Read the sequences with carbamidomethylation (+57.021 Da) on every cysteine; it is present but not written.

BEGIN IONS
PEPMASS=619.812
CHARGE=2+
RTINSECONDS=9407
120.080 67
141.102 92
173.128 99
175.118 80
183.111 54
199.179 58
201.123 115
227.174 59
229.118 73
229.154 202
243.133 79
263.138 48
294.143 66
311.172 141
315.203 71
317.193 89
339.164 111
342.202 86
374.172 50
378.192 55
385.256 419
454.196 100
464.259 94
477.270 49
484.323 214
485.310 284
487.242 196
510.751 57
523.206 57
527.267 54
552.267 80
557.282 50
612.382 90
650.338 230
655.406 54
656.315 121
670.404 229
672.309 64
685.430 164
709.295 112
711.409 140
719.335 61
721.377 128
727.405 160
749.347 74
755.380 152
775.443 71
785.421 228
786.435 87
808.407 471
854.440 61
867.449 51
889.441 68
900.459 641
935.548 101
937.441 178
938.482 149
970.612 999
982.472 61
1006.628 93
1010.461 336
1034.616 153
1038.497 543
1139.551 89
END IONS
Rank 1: VTTESAWFAAR
Certainty: 0.99
Share of listed intensity explained: 24%; Order taken from the database: none
Assigned peaks: 1038.50 y9 | 808.41 y7 | 650.34 y5 | 937.44 y8 | 721.38 y6 | 201.12 b2 | 173.13 a2 | 464.26 y4 | 1139.55 y10 | 317.19 y3 | 175.12 y1 | 120.08 F immonium | 510.75 y9-H2O++ | 183.11 b2-H2O

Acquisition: The sample was obtained from Schaalia odontolytica. Proteolysis: trypsin. Spectrometer: Orbitrap Fusion.